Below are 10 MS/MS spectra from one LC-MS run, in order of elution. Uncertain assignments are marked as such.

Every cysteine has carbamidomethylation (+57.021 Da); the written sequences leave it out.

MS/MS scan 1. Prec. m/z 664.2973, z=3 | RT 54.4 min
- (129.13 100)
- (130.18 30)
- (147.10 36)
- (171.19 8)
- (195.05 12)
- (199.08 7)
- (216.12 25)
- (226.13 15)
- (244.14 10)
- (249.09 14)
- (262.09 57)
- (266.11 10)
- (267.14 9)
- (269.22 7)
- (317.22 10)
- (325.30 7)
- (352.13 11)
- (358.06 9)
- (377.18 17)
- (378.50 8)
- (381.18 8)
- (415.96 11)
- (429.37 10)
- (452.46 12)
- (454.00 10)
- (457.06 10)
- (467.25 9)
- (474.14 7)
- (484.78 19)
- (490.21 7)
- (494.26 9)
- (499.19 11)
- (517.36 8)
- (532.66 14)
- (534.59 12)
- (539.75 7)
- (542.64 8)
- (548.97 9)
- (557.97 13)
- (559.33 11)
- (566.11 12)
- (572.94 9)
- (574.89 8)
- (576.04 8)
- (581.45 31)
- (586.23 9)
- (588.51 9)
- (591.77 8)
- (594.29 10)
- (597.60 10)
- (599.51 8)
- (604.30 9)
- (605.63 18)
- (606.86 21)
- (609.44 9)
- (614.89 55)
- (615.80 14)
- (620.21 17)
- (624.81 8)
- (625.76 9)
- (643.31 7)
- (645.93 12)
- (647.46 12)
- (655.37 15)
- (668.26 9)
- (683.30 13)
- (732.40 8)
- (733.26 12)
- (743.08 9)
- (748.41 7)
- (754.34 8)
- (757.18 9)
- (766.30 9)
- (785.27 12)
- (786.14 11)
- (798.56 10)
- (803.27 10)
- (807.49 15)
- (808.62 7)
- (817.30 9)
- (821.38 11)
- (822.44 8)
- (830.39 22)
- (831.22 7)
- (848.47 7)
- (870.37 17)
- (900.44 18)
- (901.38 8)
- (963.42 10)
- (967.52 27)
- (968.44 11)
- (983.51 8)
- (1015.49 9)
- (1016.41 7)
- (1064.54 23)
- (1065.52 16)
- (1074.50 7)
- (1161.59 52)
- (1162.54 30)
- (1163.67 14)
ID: SKTS(ph)AQM(ox)PPPHENIDDK, 90%; alternatively SKT(ph)SAQM(ox)PPPHENIDDK, 5%
Too few site-determining ions to place the modification firmly.
Interpreted peaks for the first candidate:
| m/z | ion |
|---|---|
| 129.13 | y1-H2O |
| 147.10 | y1 |
| 199.08 | b2-NH3 |
| 216.12 | b2 |
| 244.14 | y2-H2O |
| 262.09 | y2 |
| 317.22 | b3 |
| 377.18 | y3 |
| 490.21 | y4 |
| 581.45 | y10 2+ |
| 604.30 | y5 |
| 683.30 | b6 |
| 732.40 | b7-H3PO4 |
| 733.26 | y6 |
| 754.34 | y13 2+ |
| 830.39 | b7 |
| 831.22 | b7 13C |
| 870.37 | y7 |
| 967.52 | y8 |
| 968.44 | y8 13C |
| 1064.54 | y9 |
| 1065.52 | y9 13C |
| 1161.59 | y10 |
| 1162.54 | y10 13C |

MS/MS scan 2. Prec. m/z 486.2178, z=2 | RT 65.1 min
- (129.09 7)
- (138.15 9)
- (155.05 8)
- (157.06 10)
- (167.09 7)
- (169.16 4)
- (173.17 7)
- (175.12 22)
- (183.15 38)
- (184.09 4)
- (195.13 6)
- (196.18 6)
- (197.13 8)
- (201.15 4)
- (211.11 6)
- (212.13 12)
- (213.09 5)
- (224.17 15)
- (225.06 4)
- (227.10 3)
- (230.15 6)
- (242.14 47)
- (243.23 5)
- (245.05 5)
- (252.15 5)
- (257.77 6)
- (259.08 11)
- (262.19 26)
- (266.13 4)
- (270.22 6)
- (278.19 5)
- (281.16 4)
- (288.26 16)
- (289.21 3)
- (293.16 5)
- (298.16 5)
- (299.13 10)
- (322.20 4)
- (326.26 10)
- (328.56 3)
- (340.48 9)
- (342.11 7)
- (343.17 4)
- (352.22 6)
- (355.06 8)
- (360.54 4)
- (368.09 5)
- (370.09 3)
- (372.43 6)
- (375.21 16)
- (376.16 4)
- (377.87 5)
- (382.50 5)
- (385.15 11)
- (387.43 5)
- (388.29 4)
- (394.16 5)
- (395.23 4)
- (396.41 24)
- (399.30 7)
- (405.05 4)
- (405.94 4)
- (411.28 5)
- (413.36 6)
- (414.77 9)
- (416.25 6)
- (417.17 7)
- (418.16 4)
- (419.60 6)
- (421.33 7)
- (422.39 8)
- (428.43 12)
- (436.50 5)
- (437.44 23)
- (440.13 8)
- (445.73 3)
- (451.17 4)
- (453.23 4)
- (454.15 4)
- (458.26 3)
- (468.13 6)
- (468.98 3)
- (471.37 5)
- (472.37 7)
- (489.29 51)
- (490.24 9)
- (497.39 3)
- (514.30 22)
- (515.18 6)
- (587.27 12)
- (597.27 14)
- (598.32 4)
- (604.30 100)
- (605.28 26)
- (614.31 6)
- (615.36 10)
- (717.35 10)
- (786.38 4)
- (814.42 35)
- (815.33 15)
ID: SS(ph)IDNISR, 55%; alternatively S(ph)SIDNISR, 45%
Too few site-determining ions to place the modification firmly.
Interpreted peaks for the first candidate:
| m/z | ion |
|---|---|
| 157.06 | b2-H3PO4 |
| 175.12 | y1 |
| 227.10 | a2 |
| 262.19 | y2 |
| 270.22 | b3-H3PO4 |
| 368.09 | b3 |
| 375.21 | y3 |
| 376.16 | y3 13C |
| 385.15 | b4-H3PO4 |
| 437.44 | p-H3PO4 2+ |
| 489.29 | y4 |
| 490.24 | y4 13C |
| 587.27 | y5-NH3 |
| 597.27 | b5 |
| 598.32 | b5 13C |
| 604.30 | y5 |
| 605.28 | y5 13C |
| 717.35 | y6 |
| 786.38 | y7-H3PO4 |

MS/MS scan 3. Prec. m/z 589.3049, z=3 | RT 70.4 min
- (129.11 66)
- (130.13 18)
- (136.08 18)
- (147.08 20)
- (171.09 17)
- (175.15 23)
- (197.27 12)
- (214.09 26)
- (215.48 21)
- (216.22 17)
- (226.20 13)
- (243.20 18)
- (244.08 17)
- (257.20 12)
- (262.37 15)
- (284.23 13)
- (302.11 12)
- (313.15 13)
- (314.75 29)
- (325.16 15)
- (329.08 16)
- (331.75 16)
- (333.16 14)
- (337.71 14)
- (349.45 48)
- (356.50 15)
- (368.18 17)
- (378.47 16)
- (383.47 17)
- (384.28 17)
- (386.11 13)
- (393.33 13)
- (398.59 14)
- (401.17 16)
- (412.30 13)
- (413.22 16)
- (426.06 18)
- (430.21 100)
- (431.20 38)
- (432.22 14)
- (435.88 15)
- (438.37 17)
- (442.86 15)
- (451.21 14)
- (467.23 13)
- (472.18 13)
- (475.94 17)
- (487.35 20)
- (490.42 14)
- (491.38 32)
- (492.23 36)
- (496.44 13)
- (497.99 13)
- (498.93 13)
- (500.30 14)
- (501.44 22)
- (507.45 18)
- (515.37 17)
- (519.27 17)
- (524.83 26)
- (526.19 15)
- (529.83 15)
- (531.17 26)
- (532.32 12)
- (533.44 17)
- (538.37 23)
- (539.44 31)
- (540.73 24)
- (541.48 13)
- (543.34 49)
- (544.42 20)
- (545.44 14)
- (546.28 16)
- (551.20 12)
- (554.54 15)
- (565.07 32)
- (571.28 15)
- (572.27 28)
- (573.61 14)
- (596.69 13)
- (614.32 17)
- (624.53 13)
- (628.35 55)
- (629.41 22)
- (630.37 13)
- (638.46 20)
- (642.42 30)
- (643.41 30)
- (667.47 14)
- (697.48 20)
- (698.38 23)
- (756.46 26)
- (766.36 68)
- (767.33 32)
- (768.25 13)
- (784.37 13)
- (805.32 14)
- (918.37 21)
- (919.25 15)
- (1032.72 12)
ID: KLSTIVNQSS(ph)PTPASR, 90%; alternatively KLSTIVNQS(ph)SPTPASR, 5%
Too few site-determining ions to place the modification firmly.
Interpreted peaks for the first candidate:
| m/z | ion |
|---|---|
| 175.15 | y1 |
| 333.16 | y3 |
| 349.45 | y7-H3PO4 2+ |
| 413.22 | b4-NH3 or y4-NH3 |
| 430.21 | y4 or b4 |
| 442.86 | b8 2+ |
| 543.34 | b5 |
| 544.42 | b5 13C |
| 628.35 | y6 |
| 629.41 | y6 13C |
| 642.42 | b6 |
| 756.46 | b7 |
| 784.37 | y8-H3PO4 |

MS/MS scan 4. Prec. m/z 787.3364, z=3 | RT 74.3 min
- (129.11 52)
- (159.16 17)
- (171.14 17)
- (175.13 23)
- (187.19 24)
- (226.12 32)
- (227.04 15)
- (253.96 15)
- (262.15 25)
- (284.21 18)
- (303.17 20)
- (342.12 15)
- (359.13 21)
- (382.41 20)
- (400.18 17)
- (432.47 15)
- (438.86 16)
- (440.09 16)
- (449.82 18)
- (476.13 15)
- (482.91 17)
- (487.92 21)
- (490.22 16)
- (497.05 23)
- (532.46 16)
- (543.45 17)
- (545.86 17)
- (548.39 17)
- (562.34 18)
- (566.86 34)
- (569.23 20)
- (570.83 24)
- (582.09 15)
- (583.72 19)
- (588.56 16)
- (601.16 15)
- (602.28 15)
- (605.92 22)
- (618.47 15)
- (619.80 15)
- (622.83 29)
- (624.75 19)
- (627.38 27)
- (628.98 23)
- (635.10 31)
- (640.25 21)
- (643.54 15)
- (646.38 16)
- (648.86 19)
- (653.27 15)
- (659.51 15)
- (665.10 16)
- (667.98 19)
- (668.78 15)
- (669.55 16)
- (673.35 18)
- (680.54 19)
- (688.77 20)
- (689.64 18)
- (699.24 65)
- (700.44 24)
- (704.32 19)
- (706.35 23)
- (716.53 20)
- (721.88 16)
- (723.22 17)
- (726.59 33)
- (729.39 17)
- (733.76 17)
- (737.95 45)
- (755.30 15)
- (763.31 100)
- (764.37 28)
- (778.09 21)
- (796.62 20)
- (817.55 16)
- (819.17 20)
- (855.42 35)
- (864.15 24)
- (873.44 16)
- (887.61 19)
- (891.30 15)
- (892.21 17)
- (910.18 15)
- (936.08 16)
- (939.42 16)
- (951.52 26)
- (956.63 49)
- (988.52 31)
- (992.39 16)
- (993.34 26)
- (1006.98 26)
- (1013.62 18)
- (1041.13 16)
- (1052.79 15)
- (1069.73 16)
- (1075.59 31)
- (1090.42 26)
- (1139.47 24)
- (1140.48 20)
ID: DKDS(ph)NSS(ph)ITISTSTPSEM(ox)RK, 30%; alternatively DKDS(ph)NS(ph)SITISTSTPSEM(ox)RK, 20%; alternatively DKDS(ph)NSSIT(ph)ISTSTPSEM(ox)RK, 20%; alternatively DKDSNS(ph)S(ph)ITISTSTPSEM(ox)RK, 10%
Too few site-determining ions to place the modification firmly.
Interpreted peaks for the first candidate:
| m/z | ion |
|---|---|
| 129.11 | y1-H2O |
| 226.12 | b2-H2O or y3 2+ |
| 303.17 | y2 |
| 342.12 | b3-NH3 |
| 359.13 | b3 |
| 605.92 | b11-H3PO4 2+ |
| 640.25 | b5 |
| 733.76 | y13 2+ |
| 763.31 | y6 |
| 764.37 | y6 13C |
| 817.55 | y14 2+ |
| 891.30 | b16 2+ |
| 951.52 | y8 |
| 1139.47 | y10 |
| 1140.48 | y10 13C |

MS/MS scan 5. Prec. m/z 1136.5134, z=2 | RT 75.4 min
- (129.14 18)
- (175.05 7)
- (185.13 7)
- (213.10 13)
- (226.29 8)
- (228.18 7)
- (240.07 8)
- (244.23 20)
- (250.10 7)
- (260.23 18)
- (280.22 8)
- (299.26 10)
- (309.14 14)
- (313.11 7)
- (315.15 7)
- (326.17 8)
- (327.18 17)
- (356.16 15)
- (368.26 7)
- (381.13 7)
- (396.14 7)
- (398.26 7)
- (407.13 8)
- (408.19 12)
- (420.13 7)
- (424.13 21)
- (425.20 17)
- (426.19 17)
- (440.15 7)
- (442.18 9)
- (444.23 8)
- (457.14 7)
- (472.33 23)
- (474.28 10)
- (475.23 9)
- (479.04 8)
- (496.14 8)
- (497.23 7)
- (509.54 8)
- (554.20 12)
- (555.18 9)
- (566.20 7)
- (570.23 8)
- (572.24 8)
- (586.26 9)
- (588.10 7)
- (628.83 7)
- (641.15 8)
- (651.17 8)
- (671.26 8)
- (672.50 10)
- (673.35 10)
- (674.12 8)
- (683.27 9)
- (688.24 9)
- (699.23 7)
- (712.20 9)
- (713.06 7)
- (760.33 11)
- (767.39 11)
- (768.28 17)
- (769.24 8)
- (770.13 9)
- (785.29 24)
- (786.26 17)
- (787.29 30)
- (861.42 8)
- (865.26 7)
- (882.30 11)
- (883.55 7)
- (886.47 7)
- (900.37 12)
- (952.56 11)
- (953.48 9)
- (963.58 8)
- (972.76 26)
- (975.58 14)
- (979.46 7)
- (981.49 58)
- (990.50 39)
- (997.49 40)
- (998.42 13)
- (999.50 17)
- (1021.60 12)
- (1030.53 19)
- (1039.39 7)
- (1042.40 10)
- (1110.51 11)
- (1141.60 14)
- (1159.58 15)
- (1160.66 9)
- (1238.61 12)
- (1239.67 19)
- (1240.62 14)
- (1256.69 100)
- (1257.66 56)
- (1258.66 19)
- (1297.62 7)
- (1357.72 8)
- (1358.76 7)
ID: SSTS(ph)VQSSATPPSNTSSNPDIK, 50%; alternatively S(ph)STSVQSSATPPSNTSSNPDIK, 15%; alternatively SSTSVQS(ph)SATPPSNTSSNPDIK, 10%; alternatively SSTSVQSS(ph)ATPPSNTSSNPDIK, 10%
Too few site-determining ions to place the modification firmly.
Interpreted peaks for the first candidate:
| m/z | ion |
|---|---|
| 129.14 | y1-H2O |
| 175.05 | b2 |
| 260.23 | y2 |
| 444.23 | b5-H3PO4 |
| 472.33 | y4 |
| 572.24 | b6-H3PO4 |
| 586.26 | y5 |
| 628.83 | y12 2+ |
| 673.35 | y6 |
| 760.33 | y7 |
| 861.42 | y8 |
| 975.58 | y9 |
| 999.50 | b10-NH3 |
| 1141.60 | y11-H2O |
| 1159.58 | y11 |
| 1160.66 | y11 13C |
| 1238.61 | y12-H2O |
| 1239.67 | y12-NH3 |
| 1240.62 | y12-NH3 13C |
| 1256.69 | y12 |
| 1257.66 | y12 13C |
| 1297.62 | b13 |
| 1357.72 | y13 |
| 1358.76 | y13 13C |

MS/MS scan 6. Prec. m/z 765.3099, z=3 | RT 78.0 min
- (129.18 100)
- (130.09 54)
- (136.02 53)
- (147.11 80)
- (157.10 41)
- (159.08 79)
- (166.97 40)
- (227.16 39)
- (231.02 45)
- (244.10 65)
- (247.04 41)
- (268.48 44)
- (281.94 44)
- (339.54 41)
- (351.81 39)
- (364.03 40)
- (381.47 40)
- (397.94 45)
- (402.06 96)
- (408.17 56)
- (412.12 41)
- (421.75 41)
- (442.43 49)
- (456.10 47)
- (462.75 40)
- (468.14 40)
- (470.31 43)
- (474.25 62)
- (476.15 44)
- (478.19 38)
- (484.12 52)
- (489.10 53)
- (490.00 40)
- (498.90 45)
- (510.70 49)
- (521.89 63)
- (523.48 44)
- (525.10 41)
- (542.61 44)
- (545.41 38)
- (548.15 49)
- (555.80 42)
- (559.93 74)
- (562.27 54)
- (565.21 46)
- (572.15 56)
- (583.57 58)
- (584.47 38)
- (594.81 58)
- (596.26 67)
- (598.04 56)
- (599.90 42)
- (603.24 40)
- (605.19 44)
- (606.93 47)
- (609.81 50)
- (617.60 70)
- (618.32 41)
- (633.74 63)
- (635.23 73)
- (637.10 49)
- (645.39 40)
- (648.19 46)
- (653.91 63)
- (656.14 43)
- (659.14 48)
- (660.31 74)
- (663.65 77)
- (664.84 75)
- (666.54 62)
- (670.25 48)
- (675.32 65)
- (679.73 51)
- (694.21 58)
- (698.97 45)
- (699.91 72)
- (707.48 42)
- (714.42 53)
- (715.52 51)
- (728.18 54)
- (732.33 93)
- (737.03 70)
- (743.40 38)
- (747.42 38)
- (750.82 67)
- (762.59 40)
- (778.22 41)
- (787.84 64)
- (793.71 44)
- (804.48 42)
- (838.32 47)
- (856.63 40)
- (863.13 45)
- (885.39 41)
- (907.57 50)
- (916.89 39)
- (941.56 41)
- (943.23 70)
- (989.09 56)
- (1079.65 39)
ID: MDT(ph)QM(ox)TLSGDEGEAEEGGGRK, 65%; alternatively M(ox)DTQMTLS(ph)GDEGEAEEGGGRK, 20%; alternatively M(ox)DTQMT(ph)LSGDEGEAEEGGGRK, 5%
Too few site-determining ions to place the modification firmly.
Interpreted peaks for the first candidate:
| m/z | ion |
|---|---|
| 147.11 | y1 |
| 247.04 | b2 |
| 474.25 | y5 |
| 559.93 | y11 2+ |
| 603.24 | y6 |
| 617.60 | y12 2+ |
| 732.33 | y7 |

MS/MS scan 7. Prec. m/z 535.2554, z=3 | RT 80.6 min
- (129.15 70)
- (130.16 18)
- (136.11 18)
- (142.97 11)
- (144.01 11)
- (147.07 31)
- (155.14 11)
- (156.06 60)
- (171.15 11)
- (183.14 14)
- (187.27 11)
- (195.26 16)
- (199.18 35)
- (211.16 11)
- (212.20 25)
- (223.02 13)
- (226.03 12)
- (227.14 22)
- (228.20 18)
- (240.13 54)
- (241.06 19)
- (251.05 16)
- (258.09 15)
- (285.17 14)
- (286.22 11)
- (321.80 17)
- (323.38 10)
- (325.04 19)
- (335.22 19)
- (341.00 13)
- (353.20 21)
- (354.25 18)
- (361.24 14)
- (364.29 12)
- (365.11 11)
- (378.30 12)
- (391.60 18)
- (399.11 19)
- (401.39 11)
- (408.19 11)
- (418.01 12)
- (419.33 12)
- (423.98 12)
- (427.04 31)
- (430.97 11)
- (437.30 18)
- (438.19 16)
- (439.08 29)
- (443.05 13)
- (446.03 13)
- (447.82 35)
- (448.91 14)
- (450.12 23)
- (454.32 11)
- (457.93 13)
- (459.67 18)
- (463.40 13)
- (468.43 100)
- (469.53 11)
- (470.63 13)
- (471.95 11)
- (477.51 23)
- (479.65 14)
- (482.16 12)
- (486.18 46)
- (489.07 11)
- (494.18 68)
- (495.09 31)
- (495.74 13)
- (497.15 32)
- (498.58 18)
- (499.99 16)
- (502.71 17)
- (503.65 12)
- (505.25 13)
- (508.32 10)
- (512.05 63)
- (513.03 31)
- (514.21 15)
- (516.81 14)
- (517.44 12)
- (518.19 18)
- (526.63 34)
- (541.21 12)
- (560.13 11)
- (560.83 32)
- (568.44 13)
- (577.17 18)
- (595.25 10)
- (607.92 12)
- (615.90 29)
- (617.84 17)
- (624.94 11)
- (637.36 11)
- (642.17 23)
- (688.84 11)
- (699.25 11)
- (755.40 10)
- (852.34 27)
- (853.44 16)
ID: EQLIST(ph)PIKDNEH, 90%; alternatively EQLIS(ph)TPIKDNEH, 10%
Too few site-determining ions to place the modification firmly.
Interpreted peaks for the first candidate:
| m/z | ion |
|---|---|
| 156.06 | y1 |
| 240.13 | b2-H2O |
| 258.09 | b2 |
| 285.17 | y2 |
| 378.30 | y6 2+ |
| 399.11 | y3 |
| 427.04 | y7 2+ |
| 468.43 | y8-H3PO4 2+ |
| 497.15 | b9-H3PO4 2+ or y4-NH3 |
| 502.71 | p-H3PO4 3+ |
| 517.44 | y8 2+ |
| 560.83 | y9 2+ |
| 642.17 | y5 |
| 755.40 | y6 |
| 852.34 | y7 |
| 853.44 | y7 13C |

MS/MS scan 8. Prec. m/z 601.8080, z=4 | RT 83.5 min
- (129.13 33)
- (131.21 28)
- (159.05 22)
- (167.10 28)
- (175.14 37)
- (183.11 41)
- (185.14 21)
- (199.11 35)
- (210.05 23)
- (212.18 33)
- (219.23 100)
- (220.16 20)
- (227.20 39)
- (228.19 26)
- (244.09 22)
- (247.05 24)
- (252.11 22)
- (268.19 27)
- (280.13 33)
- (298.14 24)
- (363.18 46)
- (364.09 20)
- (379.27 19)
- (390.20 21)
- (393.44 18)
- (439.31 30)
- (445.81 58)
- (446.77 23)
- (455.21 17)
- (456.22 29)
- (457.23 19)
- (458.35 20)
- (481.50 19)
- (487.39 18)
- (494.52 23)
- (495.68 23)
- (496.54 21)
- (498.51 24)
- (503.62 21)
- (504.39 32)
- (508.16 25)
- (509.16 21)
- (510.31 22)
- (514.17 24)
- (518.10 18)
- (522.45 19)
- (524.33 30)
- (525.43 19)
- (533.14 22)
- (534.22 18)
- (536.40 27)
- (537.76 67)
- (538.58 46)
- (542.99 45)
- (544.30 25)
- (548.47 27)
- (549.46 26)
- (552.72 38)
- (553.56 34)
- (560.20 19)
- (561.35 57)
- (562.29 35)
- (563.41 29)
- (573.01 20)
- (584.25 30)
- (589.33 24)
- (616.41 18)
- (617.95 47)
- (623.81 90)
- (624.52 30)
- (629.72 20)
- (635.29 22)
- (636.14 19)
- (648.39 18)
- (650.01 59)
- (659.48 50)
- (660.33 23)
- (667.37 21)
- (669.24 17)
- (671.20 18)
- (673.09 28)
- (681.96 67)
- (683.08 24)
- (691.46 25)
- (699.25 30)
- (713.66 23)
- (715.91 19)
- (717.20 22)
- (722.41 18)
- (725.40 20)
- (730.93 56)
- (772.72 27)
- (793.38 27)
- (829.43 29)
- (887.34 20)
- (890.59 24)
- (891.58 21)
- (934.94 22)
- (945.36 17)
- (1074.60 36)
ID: GTS(ph)PIPNLNIDKPSPSASSASKR, 95%
Interpreted peaks:
| m/z | ion |
|---|---|
| 159.05 | b2 |
| 175.14 | y1 |
| 298.14 | a3 |
| 390.20 | y3 |
| 445.81 | y9 2+ |
| 537.76 | y11 2+ |
| 548.47 | y5 |
| 552.72 | b11-H3PO4 2+ |
| 623.81 | y18 3+ |
| 635.29 | y6 |
| 659.48 | y13 2+ |
| 715.91 | y14 2+ |
| 793.38 | y8 |
| 829.43 | y16 2+ |
| 890.59 | y9 |
| 934.94 | y18 2+ |
| 1074.60 | y11 |

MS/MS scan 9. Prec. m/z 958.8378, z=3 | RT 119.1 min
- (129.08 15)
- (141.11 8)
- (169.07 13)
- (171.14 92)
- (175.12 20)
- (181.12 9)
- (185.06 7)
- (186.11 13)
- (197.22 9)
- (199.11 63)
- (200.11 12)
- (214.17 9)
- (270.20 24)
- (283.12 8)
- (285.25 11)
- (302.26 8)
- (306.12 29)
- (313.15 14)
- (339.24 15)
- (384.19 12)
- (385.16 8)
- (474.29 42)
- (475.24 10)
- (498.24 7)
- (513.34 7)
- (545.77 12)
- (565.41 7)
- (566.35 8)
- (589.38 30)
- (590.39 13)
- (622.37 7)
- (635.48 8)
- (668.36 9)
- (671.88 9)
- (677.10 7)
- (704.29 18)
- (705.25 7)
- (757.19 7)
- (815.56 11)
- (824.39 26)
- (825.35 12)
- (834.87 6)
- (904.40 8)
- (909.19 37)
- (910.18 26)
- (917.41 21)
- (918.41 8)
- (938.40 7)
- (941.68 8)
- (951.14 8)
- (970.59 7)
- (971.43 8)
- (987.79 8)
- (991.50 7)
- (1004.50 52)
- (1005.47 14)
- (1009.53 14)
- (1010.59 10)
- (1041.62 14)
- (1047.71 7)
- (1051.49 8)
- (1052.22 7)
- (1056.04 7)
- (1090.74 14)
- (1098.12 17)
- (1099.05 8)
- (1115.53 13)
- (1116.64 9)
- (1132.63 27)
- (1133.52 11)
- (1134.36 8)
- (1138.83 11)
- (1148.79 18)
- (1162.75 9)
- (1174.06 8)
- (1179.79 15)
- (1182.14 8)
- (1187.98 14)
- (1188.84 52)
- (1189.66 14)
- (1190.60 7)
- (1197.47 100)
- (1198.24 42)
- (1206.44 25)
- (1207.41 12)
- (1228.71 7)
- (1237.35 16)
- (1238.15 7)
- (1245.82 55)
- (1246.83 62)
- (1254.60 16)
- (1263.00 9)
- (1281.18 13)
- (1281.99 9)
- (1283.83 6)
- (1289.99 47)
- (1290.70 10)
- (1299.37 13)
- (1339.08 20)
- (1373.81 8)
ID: VVANPTLSLRSS(ph)PVQLQSNVDDSVLR, 85%; alternatively VVANPTLSLRS(ph)SPVQLQSNVDDSVLR, 10%
Too few site-determining ions to place the modification firmly.
Interpreted peaks for the first candidate:
| m/z | ion |
|---|---|
| 171.14 | a2 |
| 175.12 | y1 |
| 181.12 | b2-H2O |
| 199.11 | b2 |
| 270.20 | b3 |
| 384.19 | b4 |
| 474.29 | y4 |
| 475.24 | y4 13C |
| 589.38 | y5 |
| 590.39 | y5 13C |
| 704.29 | y6 |
| 705.25 | y6 13C |
| 815.56 | b15 2+ |
| 917.41 | y8 |
| 918.41 | y8 13C |
| 941.68 | y17-H3PO4 2+ |
| 970.59 | b18-H2O 2+ |
| 987.79 | b19-H3PO4 2+ |
| 1004.50 | y9 |
| 1005.47 | y9 13C |
| 1041.62 | y19-H3PO4 2+ |
| 1051.49 | b10 |
| 1090.74 | y19 2+ |
| 1098.12 | y20-H3PO4 2+ |
| 1115.53 | y10-NH3 |
| 1116.64 | y10-NH3 13C |
| 1132.63 | y10 |
| 1133.52 | y10 13C |
| 1148.79 | y21-H3PO4 2+ |
| 1188.84 | y21-H2O 2+ |
| 1197.47 | y21 2+ |
| 1228.71 | y11-NH3 |
| 1289.99 | y24-H3PO4 2+ |
| 1373.81 | y12 |

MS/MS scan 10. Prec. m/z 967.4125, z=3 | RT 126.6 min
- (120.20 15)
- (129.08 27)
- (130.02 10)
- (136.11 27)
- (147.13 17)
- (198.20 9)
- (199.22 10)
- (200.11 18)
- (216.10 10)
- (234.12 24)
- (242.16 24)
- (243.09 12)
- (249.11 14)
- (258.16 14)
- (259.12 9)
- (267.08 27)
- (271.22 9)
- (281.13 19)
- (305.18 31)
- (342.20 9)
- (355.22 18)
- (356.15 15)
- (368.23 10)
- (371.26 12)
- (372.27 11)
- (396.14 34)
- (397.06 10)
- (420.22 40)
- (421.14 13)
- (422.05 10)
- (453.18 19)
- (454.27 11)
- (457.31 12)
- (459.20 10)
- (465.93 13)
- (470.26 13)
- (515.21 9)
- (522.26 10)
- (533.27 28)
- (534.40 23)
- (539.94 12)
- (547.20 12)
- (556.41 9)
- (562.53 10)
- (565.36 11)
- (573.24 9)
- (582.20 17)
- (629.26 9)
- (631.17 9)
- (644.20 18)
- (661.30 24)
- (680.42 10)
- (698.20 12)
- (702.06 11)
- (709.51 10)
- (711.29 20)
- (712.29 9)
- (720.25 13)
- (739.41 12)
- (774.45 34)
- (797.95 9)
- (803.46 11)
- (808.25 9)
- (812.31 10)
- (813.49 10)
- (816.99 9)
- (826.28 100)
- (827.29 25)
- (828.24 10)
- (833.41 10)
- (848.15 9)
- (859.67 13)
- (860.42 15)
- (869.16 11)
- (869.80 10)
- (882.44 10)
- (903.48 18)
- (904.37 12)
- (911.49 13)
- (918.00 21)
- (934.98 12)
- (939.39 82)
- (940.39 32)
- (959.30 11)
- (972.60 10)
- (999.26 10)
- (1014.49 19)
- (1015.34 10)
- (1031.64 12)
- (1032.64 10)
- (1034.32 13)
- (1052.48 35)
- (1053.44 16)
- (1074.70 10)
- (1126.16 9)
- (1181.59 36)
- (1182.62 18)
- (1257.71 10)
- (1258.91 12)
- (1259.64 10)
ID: (ac)-SHEGEEDLLEY(ph)SDNEQEIQIDASK, 55%; alternatively (ac)-SHEGEEDLLEYS(ph)DNEQEIQIDASK, 45%
Too few site-determining ions to place the modification firmly.
Interpreted peaks for the first candidate:
| m/z | ion |
|---|---|
| 129.08 | y1-H2O |
| 147.13 | y1 |
| 216.10 | y2-H2O |
| 234.12 | y2 |
| 249.11 | b2-H2O |
| 267.08 | b2 |
| 305.18 | y3 |
| 396.14 | b3 |
| 397.06 | b3 13C |
| 420.22 | y4 |
| 421.14 | y4 13C |
| 453.18 | b4 |
| 470.26 | b8 2+ |
| 533.27 | y5 |
| 582.20 | b5 |
| 661.30 | y6 |
| 711.29 | b6 |
| 712.29 | b6 13C |
| 774.45 | y7 |
| 808.25 | b7-H2O |
| 826.28 | b7 |
| 827.29 | b7 13C |
| 860.42 | y14 2+ |
| 903.48 | y8 |
| 904.37 | y8 13C |
| 939.39 | b8 |
| 940.39 | b8 13C |
| 1014.49 | y9-NH3 |
| 1015.34 | y9-NH3 13C |
| 1031.64 | y9 |
| 1052.48 | b9 |
| 1053.44 | b9 13C |
| 1181.59 | b10 |
| 1182.62 | b10 13C |

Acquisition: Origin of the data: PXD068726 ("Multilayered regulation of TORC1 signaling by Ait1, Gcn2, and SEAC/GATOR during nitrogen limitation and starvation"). Sample organism: Saccharomyces cerevisiae. The digestion used trypsin. Which instrument? Orbitrap Fusion Lumos. Fragment tolerance: 0.5 m/z.